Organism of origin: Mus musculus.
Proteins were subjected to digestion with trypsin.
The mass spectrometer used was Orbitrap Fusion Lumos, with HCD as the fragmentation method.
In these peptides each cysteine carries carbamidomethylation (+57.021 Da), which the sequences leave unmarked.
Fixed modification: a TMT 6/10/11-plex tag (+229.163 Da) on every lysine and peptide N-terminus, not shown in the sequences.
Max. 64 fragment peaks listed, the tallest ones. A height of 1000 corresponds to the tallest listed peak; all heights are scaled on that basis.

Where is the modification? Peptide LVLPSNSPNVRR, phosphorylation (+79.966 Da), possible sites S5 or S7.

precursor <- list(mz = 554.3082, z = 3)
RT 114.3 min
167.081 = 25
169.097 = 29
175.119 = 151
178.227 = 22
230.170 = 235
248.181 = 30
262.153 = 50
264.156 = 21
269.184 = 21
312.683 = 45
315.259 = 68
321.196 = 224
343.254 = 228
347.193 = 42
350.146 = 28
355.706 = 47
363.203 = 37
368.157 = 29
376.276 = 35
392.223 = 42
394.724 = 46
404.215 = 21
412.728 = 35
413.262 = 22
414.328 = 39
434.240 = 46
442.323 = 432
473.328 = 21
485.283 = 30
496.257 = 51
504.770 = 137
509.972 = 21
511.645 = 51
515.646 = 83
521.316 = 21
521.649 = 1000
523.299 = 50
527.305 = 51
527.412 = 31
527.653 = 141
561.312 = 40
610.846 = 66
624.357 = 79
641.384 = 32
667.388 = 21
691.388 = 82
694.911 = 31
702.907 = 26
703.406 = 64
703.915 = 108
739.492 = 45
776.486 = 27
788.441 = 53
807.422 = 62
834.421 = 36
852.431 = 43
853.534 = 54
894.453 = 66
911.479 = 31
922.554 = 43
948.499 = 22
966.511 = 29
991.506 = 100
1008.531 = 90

The evidence from b5 at 739.492 and b6 at 853.534 fits S7 and not S5. The modified site is S7, giving LVLPSNS(ph)PNVRR.

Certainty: 99%
Marked peaks: y1 175.119 | tag ion 230.170 | y4-NH3++ 264.156 | y5-NH3++ 312.683 | a1 315.259 | y5++ 321.196 | b1 343.254 | y6-H3PO4++ 355.706 | y7-H3PO4++ 412.728 | y3-NH3 413.262 | a2 414.328 | b2 442.323 | y9-H3PO4++ 504.770 | parent-H3PO4+++ 521.649 | y4-NH3 527.305 | a3 527.412 | y10-H3PO4++ 561.312 | y11-H3PO4++ 610.846 | y5-NH3 624.357 | y5 641.384 | b11-H3PO4++ 694.911 | b5 739.492 | b6 853.534 | y8-H3PO4 911.479 | b7-H3PO4 922.554 | y9-H3PO4 1008.531